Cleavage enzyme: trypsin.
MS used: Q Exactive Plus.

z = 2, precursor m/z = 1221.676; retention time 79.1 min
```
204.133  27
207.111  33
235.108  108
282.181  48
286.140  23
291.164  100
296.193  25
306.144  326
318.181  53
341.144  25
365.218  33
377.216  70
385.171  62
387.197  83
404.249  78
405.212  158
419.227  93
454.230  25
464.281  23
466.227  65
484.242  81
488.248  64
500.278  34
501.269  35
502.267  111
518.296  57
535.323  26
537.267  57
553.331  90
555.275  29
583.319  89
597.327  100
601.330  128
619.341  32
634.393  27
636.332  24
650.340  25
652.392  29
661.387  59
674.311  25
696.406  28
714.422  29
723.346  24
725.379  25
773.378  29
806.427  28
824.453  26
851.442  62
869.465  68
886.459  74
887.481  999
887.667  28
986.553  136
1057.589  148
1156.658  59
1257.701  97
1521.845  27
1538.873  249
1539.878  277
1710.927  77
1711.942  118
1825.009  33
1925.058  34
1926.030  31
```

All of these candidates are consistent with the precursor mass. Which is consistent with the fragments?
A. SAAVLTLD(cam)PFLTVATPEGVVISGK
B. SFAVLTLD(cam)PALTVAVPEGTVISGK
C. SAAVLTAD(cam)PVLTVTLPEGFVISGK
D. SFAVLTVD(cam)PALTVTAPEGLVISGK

The answer is B. The counts of b and y ions that match are 7 for A, 17 for B, 4 for C and 9 for D.

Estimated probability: 90%
Fragment assignments: 887.48 is y9+; 306.14 is b3+; 1539.88 is y16+ isotope; 1538.87 is y16+; 405.21 is b4+; 1057.59 is y11+; 986.55 is y10+; 601.33 is b6-H2O+; 1711.94 is y17+ isotope; 235.11 is b2+; 291.16 is y3+; 597.33 is internal PEGTVI; 1257.70 is y13+; 553.33 is internal PALTVA; 387.20 is b4-H2O+; 484.24 is internal TLD(cam)P; 404.25 is y4+; 1710.93 is y17+; 886.46 is b8-H2O+; 377.22 is a4+; 869.47 is y9-H2O+; 385.17 is internal PEGT; 661.39 is y7+; 1156.66 is y12+; 518.30 is b5+; 318.18 is internal FAV; 282.18 is internal PAL; 1925.06 is y19+; 207.11 is a2+; 619.34 is b6+; 714.42 is b7-H2O+; 204.13 is y2+; 1521.85 is y16-NH3+; 341.14 is internal D(cam)PA; 454.23 is internal LD(cam)PA; 286.14 is internal LD(cam)